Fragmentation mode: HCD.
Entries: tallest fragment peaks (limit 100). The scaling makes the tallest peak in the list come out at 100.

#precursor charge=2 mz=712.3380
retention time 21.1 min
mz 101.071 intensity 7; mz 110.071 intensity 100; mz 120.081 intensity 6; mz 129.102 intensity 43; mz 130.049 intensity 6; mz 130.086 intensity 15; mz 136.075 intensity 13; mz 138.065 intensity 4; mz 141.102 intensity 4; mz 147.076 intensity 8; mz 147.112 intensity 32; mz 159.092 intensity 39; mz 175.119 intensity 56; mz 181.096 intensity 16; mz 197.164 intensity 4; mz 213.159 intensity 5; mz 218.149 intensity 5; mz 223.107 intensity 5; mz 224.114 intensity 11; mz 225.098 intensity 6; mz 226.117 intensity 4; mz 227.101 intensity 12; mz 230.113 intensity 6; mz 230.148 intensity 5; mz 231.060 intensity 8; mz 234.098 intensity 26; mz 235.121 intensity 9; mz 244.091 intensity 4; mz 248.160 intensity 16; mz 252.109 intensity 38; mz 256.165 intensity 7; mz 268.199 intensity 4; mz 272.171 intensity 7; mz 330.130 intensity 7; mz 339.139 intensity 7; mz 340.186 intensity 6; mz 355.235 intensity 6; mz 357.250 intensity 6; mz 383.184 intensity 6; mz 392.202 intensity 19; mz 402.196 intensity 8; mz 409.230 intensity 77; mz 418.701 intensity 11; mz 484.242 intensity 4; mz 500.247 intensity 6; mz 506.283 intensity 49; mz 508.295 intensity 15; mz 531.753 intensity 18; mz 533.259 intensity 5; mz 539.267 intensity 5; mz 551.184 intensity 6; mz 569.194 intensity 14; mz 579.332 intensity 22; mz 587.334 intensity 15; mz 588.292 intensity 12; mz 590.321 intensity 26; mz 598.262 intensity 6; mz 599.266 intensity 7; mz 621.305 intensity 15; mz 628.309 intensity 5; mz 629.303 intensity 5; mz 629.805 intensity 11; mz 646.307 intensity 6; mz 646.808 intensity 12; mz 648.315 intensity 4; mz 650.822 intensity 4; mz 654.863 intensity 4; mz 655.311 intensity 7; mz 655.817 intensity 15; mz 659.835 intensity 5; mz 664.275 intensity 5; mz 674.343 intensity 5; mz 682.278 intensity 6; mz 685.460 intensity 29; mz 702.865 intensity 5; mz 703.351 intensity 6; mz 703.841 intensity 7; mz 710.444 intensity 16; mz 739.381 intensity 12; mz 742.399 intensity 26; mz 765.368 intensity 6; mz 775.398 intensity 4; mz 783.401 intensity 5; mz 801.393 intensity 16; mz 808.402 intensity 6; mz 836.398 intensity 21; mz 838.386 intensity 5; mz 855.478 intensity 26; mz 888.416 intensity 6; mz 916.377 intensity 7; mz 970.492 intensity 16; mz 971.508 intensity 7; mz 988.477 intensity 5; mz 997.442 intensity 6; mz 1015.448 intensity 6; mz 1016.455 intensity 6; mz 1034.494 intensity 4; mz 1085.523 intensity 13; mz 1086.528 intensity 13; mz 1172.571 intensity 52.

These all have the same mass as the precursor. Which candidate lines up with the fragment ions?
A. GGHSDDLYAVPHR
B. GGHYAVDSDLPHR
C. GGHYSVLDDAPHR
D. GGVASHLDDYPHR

GGHSDDLYAVPHR, choice A. Per candidate, the matched b and y ions number 16 for A, 6 for B, 6 for C and 4 for D.

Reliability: very high
Annotation:
110.071  immonium H
136.075  immonium Y
175.119  y(1)
224.114  a(3)
225.098  int HS
231.060  int DD
234.098  b(3)-H2O
235.121  int PH
252.109  b(3)
339.139  b(4)
392.202  y(3)-NH3
409.230  y(3)
508.295  y(4)
551.184  b(6)-H2O
569.194  b(6)
579.332  y(5)
646.307  y(11)-H2O++
646.808  y(11)-NH3++
655.311  y(11)++
664.275  b(7)-H2O
682.278  b(7)
742.399  y(6)
855.478  y(7)
916.377  b(9)
970.492  y(8)
997.442  b(10)-H2O
1015.448  b(10)
1016.455  b(10) 13C
1085.523  y(9)
1086.528  y(9) 13C
1172.571  y(10)